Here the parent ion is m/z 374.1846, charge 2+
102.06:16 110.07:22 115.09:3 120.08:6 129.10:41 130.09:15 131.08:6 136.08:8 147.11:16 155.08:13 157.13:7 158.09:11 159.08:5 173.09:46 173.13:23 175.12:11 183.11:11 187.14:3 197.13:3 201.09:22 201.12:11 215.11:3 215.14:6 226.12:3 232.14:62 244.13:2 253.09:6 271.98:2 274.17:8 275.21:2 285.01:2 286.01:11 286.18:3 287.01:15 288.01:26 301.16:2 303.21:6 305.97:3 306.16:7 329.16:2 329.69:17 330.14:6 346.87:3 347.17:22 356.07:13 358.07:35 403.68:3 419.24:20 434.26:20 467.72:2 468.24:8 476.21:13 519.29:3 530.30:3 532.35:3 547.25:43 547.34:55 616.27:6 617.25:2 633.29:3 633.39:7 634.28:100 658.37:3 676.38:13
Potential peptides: {"ISAEN(+0.98)GR": "99%"}
Mods: deamidation on N5
Monoisotopic mass: 746.3559 Da
Error: -1.7 ppm
Explained intensity: 39%
Bond coverage: 6 of 6
Measured neutral mass: 746.355 Da
Matched peaks: 102.06 is immonium E | 158.09 is y1-NH3 | 173.13 is a2 | 175.12 is y1 | 183.11 is b2-H2O | 201.12 is b2 | 215.11 is y2-NH3 | 232.14 is y2 | 329.16 is y3-H2O | 330.14 is y3-NH3 | 347.17 is y3 | 476.21 is y4 | 547.25 is y5 | 616.27 is y6-H2O | 617.25 is y6-NH3 | 634.28 is y6

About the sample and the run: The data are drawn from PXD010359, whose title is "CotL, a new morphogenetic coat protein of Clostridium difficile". This sample is of Clostridioides difficile 630 origin. Experimental condition: strain: 630; material: spores; extract: total spore proteins, urea 8 M. Digested with trypsin. Run on Q Exactive HF, fragmented with HCD.